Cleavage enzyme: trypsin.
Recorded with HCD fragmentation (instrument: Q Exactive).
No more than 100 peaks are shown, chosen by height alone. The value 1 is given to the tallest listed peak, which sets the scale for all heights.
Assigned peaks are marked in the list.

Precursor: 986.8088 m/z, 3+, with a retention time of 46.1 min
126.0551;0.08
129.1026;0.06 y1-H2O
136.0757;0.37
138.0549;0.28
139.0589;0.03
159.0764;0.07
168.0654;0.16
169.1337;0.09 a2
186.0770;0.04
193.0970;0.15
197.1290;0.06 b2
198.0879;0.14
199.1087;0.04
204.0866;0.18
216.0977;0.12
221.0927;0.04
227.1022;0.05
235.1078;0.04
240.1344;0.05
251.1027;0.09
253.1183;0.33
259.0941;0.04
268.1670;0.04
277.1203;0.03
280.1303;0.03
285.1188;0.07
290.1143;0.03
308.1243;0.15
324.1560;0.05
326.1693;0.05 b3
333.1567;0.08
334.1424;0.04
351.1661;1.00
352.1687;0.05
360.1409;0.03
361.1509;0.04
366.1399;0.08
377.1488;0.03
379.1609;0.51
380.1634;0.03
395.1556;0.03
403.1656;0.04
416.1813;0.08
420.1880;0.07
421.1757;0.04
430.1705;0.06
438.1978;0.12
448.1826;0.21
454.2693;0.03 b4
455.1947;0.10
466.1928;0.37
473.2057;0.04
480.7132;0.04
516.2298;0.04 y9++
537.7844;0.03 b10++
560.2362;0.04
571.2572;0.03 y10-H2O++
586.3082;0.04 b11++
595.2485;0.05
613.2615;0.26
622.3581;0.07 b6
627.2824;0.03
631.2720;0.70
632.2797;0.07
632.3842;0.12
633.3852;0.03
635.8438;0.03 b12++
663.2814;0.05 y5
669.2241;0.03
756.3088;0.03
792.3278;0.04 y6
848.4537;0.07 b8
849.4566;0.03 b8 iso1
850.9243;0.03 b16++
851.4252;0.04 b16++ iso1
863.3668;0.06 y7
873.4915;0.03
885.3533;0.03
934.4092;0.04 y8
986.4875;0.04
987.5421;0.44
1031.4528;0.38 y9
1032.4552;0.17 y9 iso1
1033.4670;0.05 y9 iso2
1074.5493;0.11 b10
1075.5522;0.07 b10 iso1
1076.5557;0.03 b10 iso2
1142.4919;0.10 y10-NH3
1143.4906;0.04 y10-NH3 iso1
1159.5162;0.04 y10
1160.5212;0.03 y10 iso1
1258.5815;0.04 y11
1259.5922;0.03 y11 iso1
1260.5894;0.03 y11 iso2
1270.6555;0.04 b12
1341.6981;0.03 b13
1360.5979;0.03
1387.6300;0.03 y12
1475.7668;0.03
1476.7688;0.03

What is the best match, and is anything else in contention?
PVEKPAPEPEPVATEEVQPAAEEEEEK (99%)